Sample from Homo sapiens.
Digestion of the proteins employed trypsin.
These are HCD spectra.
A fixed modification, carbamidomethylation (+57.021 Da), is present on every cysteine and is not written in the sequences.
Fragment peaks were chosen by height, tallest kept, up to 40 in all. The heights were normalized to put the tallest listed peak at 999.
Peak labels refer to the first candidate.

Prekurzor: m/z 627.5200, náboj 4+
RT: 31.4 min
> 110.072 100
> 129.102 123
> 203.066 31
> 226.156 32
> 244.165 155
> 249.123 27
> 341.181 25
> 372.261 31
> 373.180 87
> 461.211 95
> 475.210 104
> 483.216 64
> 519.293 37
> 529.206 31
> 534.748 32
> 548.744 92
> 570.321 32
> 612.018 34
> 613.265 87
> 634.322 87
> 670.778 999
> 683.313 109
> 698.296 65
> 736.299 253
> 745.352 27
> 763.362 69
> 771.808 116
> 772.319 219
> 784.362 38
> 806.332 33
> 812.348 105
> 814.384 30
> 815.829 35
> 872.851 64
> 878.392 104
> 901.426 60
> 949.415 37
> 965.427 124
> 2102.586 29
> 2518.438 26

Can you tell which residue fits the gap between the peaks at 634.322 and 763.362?
Measured gap 129.040 versus residue mass 129.043: a match to glutamate (E).

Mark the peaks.
244.17 is y_2 +PK; 372.26 is y_3 +K; 519.29 is y_4 +M(+15.99); 634.32 is y_5 +D; 763.36 is y_6 +E; 878.39 is y_7 +D; 965.43 is y_8 +S; 483.22 is y_8++; 249.12 is b_5++; 683.31 is b_7 +GE; 812.35 is b_8 +E; 949.42 is b_9 +H; 475.21 is b_9++; 548.74 is b_10++ +F; 613.27 is b_11++ +E; 670.78 is b_12++ +D; 736.30 is b_13++ +M; 771.81 is b_14++ +A; 872.85 is b_16++ +SD; 129.10 is y_1-H2O; 226.16 is y_2-H2O; 570.32 is y_5-CH4SO; 745.35 is y_6-H2O; 373.18 is y_6-H2O++; 901.43 is y_8-CH4SO; 806.33 is b_15-H2O++; 784.36 is a_8; 203.07 is SD internal; 529.21 is HFED internal; 110.07 is imm H

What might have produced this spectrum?
GREGPGEEHFEDMASDEDM(+15.99)KPK
Probability correct: 0.90

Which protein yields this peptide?
AT-rich interactive domain-containing protein 3A (ARID3A, Q99856), residues 105 to 126.

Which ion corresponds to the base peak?
The signal at m/z 670.778 is annotated b_12++: the first 12 residues (GREGPGEEHFED), charge 2+.